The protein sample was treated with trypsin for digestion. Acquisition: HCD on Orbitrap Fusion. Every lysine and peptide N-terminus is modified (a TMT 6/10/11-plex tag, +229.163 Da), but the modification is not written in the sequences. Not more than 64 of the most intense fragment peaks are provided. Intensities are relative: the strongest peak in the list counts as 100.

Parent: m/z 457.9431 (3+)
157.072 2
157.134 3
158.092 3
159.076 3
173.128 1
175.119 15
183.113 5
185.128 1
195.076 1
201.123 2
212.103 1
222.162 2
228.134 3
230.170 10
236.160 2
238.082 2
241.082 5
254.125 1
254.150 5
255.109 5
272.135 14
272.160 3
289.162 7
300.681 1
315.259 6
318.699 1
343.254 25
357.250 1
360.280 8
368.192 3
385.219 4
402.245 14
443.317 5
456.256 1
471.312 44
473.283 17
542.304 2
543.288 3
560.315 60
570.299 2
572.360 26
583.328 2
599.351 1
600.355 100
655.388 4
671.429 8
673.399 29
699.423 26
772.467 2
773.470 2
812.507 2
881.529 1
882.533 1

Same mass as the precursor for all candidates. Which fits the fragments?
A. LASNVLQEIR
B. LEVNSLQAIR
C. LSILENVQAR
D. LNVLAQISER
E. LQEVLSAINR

E fits best. The counts of b and y ions that match are 2 for A, 2 for B, 3 for C, 2 for D and 12 for E.

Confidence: 0.99
Assignments:
| m/z | ion |
|---|---|
| 157.134 | internal AI-CO |
| 158.092 | y1-NH3 |
| 159.076 | internal SA |
| 173.128 | internal LS-CO |
| 175.119 | y1 |
| 183.113 | internal LS-H2O |
| 185.128 | internal AI |
| 201.123 | internal LS |
| 228.134 | internal IN |
| 230.170 | cleaved tag |
| 254.150 | internal LSA-H2O |
| 272.135 | y2-NH3 |
| 272.160 | internal LSA |
| 289.162 | y2 |
| 315.259 | a1 |
| 343.254 | b1 |
| 385.219 | y3-NH3 |
| 402.245 | y3 |
| 443.317 | a2 |
| 456.256 | y4-NH3 |
| 471.312 | b2 |
| 473.283 | y4 |
| 542.304 | y5-H2O |
| 543.288 | y5-NH3 |
| 560.315 | y5 |
| 572.360 | a3 |
| 583.328 | b3-NH3 |
| 600.355 | b3 |
| 655.388 | y6-H2O |
| 671.429 | a4 |
| 673.399 | y6 |
| 699.423 | b4 |
| 772.467 | y7 |
| 812.507 | b5 |
| 881.529 | b6-H2O |
| 882.533 | b6-H2O iso1 |